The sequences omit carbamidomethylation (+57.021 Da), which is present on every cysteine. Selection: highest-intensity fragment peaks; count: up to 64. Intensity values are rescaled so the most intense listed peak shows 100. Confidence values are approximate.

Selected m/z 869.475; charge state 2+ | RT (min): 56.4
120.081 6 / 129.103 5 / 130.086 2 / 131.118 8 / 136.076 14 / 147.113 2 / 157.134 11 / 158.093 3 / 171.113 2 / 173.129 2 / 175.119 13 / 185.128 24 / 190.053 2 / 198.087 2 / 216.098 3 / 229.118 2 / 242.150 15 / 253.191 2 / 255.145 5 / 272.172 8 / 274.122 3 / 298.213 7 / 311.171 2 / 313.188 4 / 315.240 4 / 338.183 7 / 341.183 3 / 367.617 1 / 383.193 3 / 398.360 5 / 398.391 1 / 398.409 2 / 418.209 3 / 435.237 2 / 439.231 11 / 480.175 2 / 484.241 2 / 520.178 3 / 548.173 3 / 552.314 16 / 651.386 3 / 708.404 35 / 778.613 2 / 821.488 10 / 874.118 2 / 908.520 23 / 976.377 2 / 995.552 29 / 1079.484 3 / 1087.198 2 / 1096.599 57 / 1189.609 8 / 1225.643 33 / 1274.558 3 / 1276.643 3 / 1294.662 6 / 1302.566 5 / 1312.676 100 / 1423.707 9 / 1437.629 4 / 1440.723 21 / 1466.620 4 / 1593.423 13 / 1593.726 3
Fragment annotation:
ion	m/z
y1 +R	175.12
y2 +Y	338.18
y3 +T	439.23
y4 +I	552.31
y5 +V	651.39
y6 +G	708.40
y7 +L	821.49
y8 +S	908.52
y9 +S	995.55
y10 +T	1096.60
y11 +E	1225.64
y12 +S	1312.68
y13 +Q	1440.72
b2 +LA	185.13
b3 +L	298.21
y1-NH3	158.09
y12-H2O	1294.66
y13-NH3	1423.71
a2	157.13
internal-LG	171.11
internal-QS-H2O	198.09
internal-QS	216.10
internal-LQ	242.15
internal-ALQ	313.19
imm. Y	136.08
ID: LALQSETSSLGVITYR, near certain, 99%
Formula: C76H128N20O26 | Theoretical neutral mass: 1736.9309 Da | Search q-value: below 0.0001 | Source protein: DNA damage-binding protein 1 (A0A3Q0KTB3) | Neutral mass: 1736.935 Da | Residues whose order the peaks leave open: L1-A2

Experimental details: Sample origin: Schistosoma mansoni. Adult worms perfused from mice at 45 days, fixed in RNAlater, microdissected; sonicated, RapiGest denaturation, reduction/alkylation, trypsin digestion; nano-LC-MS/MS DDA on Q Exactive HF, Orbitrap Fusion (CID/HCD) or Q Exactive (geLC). Recorded for this sample: material: esophageal fragment; time: adult, 45 days after mouse infection. Protease for the digest: trypsin.